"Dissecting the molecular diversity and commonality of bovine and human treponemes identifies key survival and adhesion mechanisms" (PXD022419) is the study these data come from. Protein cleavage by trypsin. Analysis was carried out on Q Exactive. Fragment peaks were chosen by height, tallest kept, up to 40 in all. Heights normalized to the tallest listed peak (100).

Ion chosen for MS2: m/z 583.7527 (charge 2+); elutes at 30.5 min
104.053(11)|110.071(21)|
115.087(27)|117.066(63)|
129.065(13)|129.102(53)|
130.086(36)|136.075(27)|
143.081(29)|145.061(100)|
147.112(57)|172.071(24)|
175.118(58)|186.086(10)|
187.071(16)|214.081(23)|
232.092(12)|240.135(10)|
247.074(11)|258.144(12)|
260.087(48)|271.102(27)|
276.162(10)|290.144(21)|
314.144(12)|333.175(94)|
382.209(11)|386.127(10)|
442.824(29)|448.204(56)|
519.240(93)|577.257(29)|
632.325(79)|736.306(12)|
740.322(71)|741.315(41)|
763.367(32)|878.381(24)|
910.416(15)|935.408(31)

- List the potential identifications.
  #1 SGSGDMLADGEK (prob. 99%)

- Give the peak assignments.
  147.112 = y1; 333.175 = y3; 448.204 = y4; 519.240 = y5; 632.325 = y6; 763.367 = y7; 878.381 = y8; 935.408 = y9; 145.061 = b2; 232.092 = b3; 129.102 = y1-H2O; 130.086 = y1-NH3; 258.144 = y2-H2O; 214.081 = b3-H2O; 271.102 = b4-H2O; 386.127 = b5-H2O; 117.066 = a2; 187.071 = internal-AD; 247.074 = internal-DM; 260.087 = internal-SGD; 104.053 = immonium M

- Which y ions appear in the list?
  y1, y3, y4, y5, y6, y7, y8 and y9.

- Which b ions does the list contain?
  b2 and b3.